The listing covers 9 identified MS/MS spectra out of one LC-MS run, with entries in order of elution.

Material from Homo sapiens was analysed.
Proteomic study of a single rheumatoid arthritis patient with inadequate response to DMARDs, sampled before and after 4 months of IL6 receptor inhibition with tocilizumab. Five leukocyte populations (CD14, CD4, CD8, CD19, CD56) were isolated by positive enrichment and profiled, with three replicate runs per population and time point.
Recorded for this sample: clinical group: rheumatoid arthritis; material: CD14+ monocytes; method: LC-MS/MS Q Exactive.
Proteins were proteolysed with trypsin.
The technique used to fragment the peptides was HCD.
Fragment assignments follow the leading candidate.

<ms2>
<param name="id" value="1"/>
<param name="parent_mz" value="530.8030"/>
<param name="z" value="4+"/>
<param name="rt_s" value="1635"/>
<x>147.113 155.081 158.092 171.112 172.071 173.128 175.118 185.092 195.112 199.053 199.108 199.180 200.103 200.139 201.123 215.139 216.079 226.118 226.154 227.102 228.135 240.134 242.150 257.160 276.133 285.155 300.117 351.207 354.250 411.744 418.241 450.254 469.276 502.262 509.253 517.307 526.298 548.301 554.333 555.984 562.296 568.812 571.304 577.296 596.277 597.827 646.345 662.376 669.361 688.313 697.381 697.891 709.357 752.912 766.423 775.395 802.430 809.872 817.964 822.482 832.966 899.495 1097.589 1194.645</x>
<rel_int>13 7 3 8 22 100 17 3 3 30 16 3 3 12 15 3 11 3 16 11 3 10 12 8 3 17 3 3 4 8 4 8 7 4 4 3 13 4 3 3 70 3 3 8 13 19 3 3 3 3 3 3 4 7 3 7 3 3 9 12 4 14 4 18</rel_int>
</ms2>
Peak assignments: 147.113 = y1 +K; 469.276 = y4 +PPQ; 526.298 = y5 +G; 822.482 = y8 +PAK; 411.744 = y8++; 1097.589 = y11 +TSS; 1194.645 = y12 +P; 597.827 = y12++; 817.964 = y16++; 201.123 = b2 +SL; 697.891 = b14++; 257.160 = y2-H2O; 752.912 = y15-NH3++; 240.134 = b3-H2O; 173.128 = a2; 285.155 = internal-LGN
Assignment: SLGNILQAKPTSSPAKGPPQK via the M+1 peak - 0.90
Mods: none
Formula: C93H159N27O29
Taxon: Homo sapiens

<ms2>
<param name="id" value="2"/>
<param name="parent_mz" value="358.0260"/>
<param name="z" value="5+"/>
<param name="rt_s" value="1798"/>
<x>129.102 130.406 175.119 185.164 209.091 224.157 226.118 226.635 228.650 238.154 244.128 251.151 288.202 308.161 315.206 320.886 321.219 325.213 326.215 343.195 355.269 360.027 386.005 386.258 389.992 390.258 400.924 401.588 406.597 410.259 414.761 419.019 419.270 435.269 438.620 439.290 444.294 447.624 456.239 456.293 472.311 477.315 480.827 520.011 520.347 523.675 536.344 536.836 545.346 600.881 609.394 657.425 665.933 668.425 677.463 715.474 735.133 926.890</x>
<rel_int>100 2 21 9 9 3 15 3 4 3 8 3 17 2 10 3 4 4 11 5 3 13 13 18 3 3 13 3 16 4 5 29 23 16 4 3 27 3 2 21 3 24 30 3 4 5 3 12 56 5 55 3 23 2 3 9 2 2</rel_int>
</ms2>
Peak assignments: 175.119 = y1 +R; 288.202 = y2 +I; 435.269 = y3 +F; 480.827 = y7++; 320.886 = y7+++; 545.346 = y8++ +E; 609.394 = y9++ +K; 406.597 = y9+++; 665.933 = y10++ +L; 444.294 = y10+++; 715.474 = y11++ +V; 477.315 = y11+++; 520.011 = y12+++ +K; 456.239 = b4; 472.311 = y7-NH3++; 536.344 = y8-H2O++; 536.836 = y8-NH3++; 600.881 = y9-NH3++; 657.425 = y10-NH3++; 244.128 = internal-DK; 343.195 = internal-DKV; 520.347 = y12+++ iso1
Assignment: (+42.01)-ADKVLKEKRKLFIR - 0.99
Mods: acetylation on the N-terminus
Formula: C82H144N24O20
Precursor error: -2.9 ppm
Taxon: Homo sapiens

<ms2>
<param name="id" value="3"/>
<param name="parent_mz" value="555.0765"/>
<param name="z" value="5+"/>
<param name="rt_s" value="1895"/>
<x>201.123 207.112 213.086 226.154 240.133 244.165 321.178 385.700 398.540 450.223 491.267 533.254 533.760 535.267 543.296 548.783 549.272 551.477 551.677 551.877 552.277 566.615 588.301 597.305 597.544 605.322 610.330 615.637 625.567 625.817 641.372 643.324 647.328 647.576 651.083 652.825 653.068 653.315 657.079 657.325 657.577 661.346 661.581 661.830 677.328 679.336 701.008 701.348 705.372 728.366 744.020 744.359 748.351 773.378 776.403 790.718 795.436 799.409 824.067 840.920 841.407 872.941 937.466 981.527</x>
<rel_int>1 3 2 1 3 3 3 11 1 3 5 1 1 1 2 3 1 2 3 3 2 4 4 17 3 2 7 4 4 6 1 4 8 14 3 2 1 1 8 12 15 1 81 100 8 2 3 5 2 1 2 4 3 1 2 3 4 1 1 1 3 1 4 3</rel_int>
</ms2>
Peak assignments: 321.178 = y4++; 385.700 = y5++ +E; 450.223 = y6++ +E; 566.615 = y13+++; 615.637 = y14+++ +F; 677.328 = y17+++ +GGA; 701.008 = y18+++ +A; 744.020 = y19+++ +E; 799.409 = b9; 748.351 = y11-NH3++; 840.920 = y13-NH3++; 551.477 = parent-H2O^5; 551.677 = parent-NH3^5; 551.877 = parent-NH3^5 iso1; 701.348 = y18+++ iso1; 744.359 = y19+++ iso1
Assignment: GAGSIREAGGAFGKREQAEEERYFR - 0.90
Mods: none
Formula: C118H183N39O39
Precursor error: -2.7 ppm
Taxon: Homo sapiens

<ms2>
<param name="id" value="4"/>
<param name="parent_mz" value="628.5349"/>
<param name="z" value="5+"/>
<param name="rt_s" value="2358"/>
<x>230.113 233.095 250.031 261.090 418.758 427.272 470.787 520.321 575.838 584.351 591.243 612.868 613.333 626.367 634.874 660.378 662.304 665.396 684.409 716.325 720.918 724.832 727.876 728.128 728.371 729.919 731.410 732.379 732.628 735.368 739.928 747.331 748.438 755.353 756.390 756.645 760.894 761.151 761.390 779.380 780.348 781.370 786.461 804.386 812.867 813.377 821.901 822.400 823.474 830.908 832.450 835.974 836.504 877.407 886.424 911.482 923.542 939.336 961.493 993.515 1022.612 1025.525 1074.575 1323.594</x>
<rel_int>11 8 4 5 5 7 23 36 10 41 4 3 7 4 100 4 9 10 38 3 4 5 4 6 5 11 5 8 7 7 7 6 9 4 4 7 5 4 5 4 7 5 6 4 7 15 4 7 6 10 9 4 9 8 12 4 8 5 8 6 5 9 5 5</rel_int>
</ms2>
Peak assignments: 427.272 = y7++; 470.787 = y8++ +S; 520.321 = y9++ +V; 584.351 = y10++ +Q; 634.874 = y11++ +T; 684.409 = y12++ +V; 748.438 = y13++ +Q; 993.515 = y19++; 613.333 = b5; 823.474 = b7 +PL; 1025.525 = b9 +SD; 735.368 = b14++; 822.400 = b16++ +SS; 886.424 = b17++ +Q; 836.504 = y7-NH3; 418.758 = y7-NH3++; 923.542 = y8-NH3; 1022.612 = y9-NH3; 575.838 = y10-NH3++; 626.367 = y11-NH3++; 739.928 = y13-NH3++; 230.113 = internal-TQ
Assignment: VLEDRPLSDKGSGDSSQVTQVSPQRIALR - 0.90
Mods: none
Formula: C131H224N42O47
Precursor error: -1.5 ppm
Taxon: Homo sapiens

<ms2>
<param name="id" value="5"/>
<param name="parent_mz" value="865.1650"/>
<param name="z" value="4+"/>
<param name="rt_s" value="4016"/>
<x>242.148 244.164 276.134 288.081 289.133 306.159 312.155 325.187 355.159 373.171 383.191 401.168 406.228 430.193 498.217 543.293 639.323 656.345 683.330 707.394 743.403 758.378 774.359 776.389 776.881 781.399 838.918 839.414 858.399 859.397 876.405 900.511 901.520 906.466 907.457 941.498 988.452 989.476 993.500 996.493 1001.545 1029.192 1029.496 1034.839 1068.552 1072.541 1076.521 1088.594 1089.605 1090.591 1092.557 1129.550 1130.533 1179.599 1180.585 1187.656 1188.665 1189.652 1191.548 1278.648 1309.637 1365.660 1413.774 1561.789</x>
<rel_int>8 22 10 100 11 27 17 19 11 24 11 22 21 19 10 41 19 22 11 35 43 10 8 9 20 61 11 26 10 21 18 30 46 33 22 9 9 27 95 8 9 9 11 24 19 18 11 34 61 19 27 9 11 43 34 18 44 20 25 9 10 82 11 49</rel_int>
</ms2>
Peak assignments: 406.228 = y4; 543.293 = y5 +H; 743.403 = y7 +SI; 906.466 = y8 +Y; 993.500 = y9 +S; 1092.557 = y10 +V; 1179.599 = y11 +S; 1365.660 = y13 +GE; 683.330 = y13++; 1561.789 = y15 +PV; 781.399 = y15++; 838.918 = y16++ +D; 876.405 = b7; 989.476 = b8 +L; 1076.521 = b9 +S; 1191.548 = b10 +D; 858.399 = b7-H2O; 430.193 = b7-NH3++; 988.452 = b17-NH3++; 1130.533 = b20-H2O++; 306.159 = a2; 276.134 = internal-FQ; 312.155 = internal-VDP; 373.171 = internal-VGES; 383.191 = internal-PVGE; 839.414 = y16++ iso1; 859.397 = b7-H2O iso1
Assignment: WFKNGNELSDFQTNVDPVGESVSYSIHSTAK via the M+1 peak - 0.85
Mods: none
Formula: C153H226N40O52
Taxon: Homo sapiens

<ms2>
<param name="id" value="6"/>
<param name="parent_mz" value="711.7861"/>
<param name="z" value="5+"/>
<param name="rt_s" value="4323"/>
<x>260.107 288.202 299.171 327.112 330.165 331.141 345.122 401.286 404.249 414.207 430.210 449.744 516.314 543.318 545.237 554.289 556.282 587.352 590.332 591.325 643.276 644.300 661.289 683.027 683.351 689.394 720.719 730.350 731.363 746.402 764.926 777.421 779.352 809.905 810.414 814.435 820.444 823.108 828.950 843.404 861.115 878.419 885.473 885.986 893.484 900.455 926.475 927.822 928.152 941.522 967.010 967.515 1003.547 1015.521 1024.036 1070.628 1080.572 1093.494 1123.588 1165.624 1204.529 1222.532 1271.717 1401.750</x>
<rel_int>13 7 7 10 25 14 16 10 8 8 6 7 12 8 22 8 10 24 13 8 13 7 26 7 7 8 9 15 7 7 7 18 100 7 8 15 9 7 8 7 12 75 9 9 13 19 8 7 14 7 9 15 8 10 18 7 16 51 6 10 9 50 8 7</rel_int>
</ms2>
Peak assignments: 404.249 = y4; 590.332 = y5 +W; 689.394 = y6 +V; 1070.628 = y10; 1271.717 = y12 +SN; 764.926 = y14++ +KE; 828.950 = y15++ +Q; 893.484 = y16++ +E; 967.010 = y17++ +F; 1024.036 = y18++ +N; 683.027 = y18+++; 1080.572 = y19++ +I; 720.719 = y19+++; 1165.624 = y21++ +GI; 777.421 = y21+++; 885.473 = y24+++ +PVQ; 331.141 = b3 +AVC(+57.02); 430.210 = b4 +V; 900.455 = b9; 820.444 = y15-NH3++; 1015.521 = y18-NH3++; 299.171 = internal-QGI; 967.515 = y17++ iso1
Assignment: AVC(+57.02)VLKGDGPVQGIINFEQKESNGPVKVWGSIK via the M+1 peak - 0.90
Mods: carbamidomethylation on C3
Formula: C159H257N43O47S
Taxon: Homo sapiens

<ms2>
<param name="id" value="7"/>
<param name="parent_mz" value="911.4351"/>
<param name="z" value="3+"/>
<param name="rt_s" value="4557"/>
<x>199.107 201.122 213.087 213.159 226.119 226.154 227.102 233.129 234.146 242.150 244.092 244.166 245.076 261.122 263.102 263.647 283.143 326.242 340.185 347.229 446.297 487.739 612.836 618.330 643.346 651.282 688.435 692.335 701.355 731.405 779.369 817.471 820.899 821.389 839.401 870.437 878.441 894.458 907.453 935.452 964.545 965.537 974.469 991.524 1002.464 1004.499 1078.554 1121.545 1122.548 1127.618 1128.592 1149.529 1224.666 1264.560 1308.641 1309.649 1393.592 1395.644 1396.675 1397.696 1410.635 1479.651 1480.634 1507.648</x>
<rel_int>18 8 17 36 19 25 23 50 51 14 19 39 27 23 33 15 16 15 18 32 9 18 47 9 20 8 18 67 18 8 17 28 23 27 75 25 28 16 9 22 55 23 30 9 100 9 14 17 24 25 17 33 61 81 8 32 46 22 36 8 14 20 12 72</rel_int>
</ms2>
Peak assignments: 234.146 = y2 +SK; 347.229 = y3 +L; 446.297 = y4 +V; 688.435 = y6 +NK; 817.471 = y7 +E; 964.545 = y8 +F; 1127.618 = y9 +Y; 1224.666 = y10 +P; 612.836 = y10++; 692.335 = b6; 839.401 = b7 +F; 1002.464 = b8 +Y; 1149.529 = b9 +F; 1264.560 = b10 +D; 1393.592 = b11 +E; 1507.648 = b12 +N; 821.389 = b7-H2O; 974.469 = a8; 1121.545 = a9; 1479.651 = a12; 201.122 = internal-LS; 213.159 = internal-VL; 233.129 = internal-PY-CO; 244.092 = internal-EN; 245.076 = internal-DE; 261.122 = internal-PY; 263.102 = internal-DF; 779.369 = internal-PYFENK; 1122.548 = a9 iso1
Assignment: SGYRIDFYFDENPYFENKVLSK via the M+1 peak - 0.85; or SGYRIDFYFDEN(+0.98)PYFENKVLSK - 0.05
Mods: none
Formula: C128H179N29O38
Taxon: Homo sapiens

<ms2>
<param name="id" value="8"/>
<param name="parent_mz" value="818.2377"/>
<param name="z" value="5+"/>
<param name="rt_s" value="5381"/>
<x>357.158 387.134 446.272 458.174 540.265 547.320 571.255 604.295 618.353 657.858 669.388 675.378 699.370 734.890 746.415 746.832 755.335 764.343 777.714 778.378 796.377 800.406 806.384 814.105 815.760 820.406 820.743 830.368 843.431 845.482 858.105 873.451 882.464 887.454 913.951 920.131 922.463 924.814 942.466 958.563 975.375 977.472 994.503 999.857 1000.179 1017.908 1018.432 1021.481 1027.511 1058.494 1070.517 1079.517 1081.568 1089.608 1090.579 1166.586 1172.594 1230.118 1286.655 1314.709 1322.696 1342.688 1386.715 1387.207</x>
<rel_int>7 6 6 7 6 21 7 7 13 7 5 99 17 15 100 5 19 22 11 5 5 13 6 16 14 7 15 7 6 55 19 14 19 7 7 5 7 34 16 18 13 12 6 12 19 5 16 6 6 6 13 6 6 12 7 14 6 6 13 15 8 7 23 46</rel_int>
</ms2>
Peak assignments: 446.272 = y4; 547.320 = y5 +T; 618.353 = y6 +A; 675.378 = y7 +G; 746.415 = y8 +A; 845.482 = y9 +V; 958.563 = y10 +L; 1089.608 = y11 +M; 1314.709 = y13 +PQ; 657.858 = y13++; 1322.696 = b24++; 1386.715 = b25++ +Q; 924.814 = b25+++; 999.857 = b27+++ +PQ; 357.158 = internal-PQM; 1387.207 = b25++ iso1
Assignment: SLLDASEEAIKKDLDKC(+57.02)KVAMANIQPQMLVAGATSIAR via the M+1 peak - 0.85
Mods: carbamidomethylation on C17
Formula: C174H301N49O57S3
Taxon: Homo sapiens

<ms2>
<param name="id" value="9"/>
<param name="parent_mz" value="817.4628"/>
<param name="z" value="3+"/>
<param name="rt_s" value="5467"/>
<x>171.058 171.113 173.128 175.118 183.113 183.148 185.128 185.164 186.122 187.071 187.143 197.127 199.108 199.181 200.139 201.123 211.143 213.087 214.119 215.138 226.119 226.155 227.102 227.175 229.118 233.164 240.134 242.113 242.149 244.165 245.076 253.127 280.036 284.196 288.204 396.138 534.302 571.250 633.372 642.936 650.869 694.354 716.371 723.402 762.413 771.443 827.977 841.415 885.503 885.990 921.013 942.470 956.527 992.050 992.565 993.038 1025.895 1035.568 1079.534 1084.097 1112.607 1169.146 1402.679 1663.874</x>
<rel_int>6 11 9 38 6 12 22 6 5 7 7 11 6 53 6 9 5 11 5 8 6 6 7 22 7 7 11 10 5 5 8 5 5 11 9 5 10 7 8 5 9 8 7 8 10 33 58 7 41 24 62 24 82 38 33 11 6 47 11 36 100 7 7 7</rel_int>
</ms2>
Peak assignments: 175.118 = y1 +R; 650.869 = y12++; 771.443 = y14++ +LQ; 827.977 = y15++ +I; 885.503 = y16++ +D; 921.013 = y17++ +A; 956.527 = y18++ +A; 992.050 = y19++ +A; 1035.568 = y20++ +S; 1084.097 = y21++ +P; 1112.607 = y22++ +G; 1169.146 = y23++ +L; 227.175 = b2 +LL; 284.196 = b3 +G; 199.181 = a2; 171.113 = internal-LG; 173.128 = internal-LS-CO; 183.113 = internal-LS-H2O; 183.148 = internal-LP-CO; 187.071 = internal-AD; 201.123 = internal-LS; 211.143 = internal-LP; 214.119 = internal-AAA; 229.118 = internal-DI; 242.113 = internal-GPS; 242.149 = internal-LQ
Assignment: LLGPSAAADILQLSSSLPLQSRGR - 0.99
Mods: none
Formula: C106H184N32O34
Precursor error: +0.5 ppm
Taxon: Homo sapiens